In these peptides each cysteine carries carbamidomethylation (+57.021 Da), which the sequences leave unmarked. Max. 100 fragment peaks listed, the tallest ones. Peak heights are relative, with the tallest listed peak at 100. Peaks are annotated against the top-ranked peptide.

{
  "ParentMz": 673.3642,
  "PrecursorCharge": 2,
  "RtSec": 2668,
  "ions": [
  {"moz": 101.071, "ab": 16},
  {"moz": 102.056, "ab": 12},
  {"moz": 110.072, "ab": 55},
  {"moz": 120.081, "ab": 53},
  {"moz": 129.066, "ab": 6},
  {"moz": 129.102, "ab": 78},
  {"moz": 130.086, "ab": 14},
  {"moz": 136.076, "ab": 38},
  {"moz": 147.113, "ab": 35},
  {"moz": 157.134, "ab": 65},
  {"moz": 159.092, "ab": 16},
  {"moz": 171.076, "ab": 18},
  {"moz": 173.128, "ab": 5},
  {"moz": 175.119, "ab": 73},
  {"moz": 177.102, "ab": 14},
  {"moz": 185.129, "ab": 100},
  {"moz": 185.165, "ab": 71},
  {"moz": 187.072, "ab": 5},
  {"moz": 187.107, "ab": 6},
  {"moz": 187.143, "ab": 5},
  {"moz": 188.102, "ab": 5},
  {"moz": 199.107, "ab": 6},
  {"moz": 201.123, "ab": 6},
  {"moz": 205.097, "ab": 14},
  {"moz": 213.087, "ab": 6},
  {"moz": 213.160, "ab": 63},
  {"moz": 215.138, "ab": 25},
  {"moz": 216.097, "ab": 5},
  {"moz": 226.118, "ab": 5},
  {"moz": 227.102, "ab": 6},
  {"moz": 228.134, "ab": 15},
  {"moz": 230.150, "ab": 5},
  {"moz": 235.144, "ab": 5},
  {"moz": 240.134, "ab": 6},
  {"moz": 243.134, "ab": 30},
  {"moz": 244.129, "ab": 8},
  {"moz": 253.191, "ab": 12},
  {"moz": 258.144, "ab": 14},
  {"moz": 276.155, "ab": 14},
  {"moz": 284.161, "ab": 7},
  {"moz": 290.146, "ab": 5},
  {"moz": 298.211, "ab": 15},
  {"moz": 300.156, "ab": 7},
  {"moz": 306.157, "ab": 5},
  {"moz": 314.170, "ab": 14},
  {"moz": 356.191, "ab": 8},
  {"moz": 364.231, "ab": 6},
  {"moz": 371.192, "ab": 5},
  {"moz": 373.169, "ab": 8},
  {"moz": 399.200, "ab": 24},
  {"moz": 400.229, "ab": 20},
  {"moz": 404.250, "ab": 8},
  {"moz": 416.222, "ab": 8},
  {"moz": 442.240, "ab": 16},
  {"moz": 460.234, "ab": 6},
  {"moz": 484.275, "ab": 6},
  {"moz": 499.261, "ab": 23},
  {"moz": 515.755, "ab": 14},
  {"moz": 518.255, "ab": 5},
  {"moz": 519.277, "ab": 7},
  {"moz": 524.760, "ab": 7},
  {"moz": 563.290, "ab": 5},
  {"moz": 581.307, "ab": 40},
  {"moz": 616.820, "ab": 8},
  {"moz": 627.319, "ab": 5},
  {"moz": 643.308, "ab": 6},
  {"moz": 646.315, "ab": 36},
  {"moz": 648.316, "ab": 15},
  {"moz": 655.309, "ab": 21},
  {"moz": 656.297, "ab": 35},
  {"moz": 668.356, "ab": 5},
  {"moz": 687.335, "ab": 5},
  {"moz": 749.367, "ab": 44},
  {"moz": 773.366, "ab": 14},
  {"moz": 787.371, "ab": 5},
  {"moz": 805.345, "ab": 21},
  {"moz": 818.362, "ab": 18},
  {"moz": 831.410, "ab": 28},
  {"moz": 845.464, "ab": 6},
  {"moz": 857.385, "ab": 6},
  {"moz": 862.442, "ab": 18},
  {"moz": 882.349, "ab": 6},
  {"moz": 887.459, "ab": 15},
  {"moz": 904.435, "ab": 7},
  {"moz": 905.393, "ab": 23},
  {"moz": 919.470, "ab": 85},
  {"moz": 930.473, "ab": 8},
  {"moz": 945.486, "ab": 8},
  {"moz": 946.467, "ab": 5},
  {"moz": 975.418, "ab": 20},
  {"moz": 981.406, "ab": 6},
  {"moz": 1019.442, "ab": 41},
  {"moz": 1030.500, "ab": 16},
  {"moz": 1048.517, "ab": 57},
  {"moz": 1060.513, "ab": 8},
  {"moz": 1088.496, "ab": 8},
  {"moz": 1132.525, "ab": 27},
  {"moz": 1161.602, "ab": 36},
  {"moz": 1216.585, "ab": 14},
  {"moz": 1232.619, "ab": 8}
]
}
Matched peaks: 147.113 -> y1 +K, 276.155 -> y2 +E, 404.250 -> y3 +K, 519.277 -> y4 +D, 648.316 -> y5 +E, 749.367 -> y6 +T, 862.442 -> y7 +L, 919.470 -> y8 +G, 460.234 -> y8²⁺, 1048.517 -> y9 +E, 524.760 -> y9²⁺, 1161.602 -> y10 +L, 581.307 -> y10²⁺, 1232.619 -> y11 +A, 616.820 -> y11²⁺, 185.129 -> b2 +LA, 298.211 -> b3 +L, 484.275 -> b5 +EG, 129.102 -> y1-H2O, 130.086 -> y1-NH3, 258.144 -> y2-H2O, 1030.500 -> y9-H2O, 515.755 -> y9-H2O²⁺, 157.134 -> a2, 300.156 -> internal LEG, 314.170 -> internal ALE, 371.192 -> internal ALEG, 373.169 -> internal EDK, 102.056 -> imm(E)
ID: LALEGLTEDKEK - secure
Modifications: none
Chemical formula: C58H100N14O22
Mass error: +0.1 ppm
Cleavages seen: 11 of 11
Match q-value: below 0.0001
Species: Homo sapiens
Order not fixed by the main ion series: none

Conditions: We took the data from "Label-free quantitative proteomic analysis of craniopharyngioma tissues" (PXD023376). The sample analysed here came from Homo sapiens. Conditions of this sample: material: tumor tissue; clinical group: adamantinomatous craniopharyngioma. Cleaved with trypsin. Data were collected with HCD fragmentation on Q Exactive Plus.